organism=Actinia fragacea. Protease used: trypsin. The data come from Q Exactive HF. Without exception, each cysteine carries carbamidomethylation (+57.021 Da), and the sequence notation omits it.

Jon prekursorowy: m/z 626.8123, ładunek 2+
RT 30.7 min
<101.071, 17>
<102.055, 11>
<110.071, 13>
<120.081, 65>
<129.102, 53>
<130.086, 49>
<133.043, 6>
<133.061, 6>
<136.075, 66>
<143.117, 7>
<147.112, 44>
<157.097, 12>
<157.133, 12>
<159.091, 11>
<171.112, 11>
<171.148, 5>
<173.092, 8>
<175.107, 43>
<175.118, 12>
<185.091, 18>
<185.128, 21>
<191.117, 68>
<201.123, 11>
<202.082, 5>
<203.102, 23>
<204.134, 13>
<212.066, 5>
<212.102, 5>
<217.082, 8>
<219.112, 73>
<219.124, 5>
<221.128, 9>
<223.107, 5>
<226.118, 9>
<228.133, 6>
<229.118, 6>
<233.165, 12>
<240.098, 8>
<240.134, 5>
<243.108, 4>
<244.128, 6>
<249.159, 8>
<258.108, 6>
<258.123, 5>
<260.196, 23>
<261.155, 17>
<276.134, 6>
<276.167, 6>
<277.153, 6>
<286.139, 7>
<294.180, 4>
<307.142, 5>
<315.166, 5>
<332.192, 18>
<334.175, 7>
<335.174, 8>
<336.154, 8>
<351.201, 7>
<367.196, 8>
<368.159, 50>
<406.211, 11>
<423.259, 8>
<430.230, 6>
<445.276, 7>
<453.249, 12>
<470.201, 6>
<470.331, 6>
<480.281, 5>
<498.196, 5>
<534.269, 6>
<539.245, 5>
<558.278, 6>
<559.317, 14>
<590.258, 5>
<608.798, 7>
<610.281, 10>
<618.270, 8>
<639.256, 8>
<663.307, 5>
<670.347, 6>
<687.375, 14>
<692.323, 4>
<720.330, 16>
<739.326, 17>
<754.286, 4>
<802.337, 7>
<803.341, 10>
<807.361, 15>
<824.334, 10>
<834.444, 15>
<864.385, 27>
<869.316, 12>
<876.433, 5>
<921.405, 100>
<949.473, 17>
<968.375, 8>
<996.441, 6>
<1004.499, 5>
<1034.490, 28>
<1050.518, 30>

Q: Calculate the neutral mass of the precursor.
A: 1251.610 Da; that is (m/z − 1.00728) times 2.

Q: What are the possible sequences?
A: TTTDFQNLANK (99%)

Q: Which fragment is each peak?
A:
120.08 imm. F
129.10 y(1)-H2O
130.09 y(1)-NH3
147.11 y(1)
175.11 a(2)
1050.52 y(9)
203.10 b(2)
185.09 b(2)-H2O
332.19 y(3)
949.47 y(8)
101.07 imm. Q
261.16 y(2)
834.44 y(7)
559.32 y(5)
687.38 y(6)
445.28 y(4)
286.14 b(3)-H2O
670.35 y(6)-NH3
244.13 y(2)-NH3
315.17 y(3)-NH3

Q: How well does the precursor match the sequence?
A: Theory gives m/z 626.8120; the error is then +0.4 ppm.

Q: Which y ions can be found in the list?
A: y1, y2, y3, y4, y5, y6, y7, y8 and y9.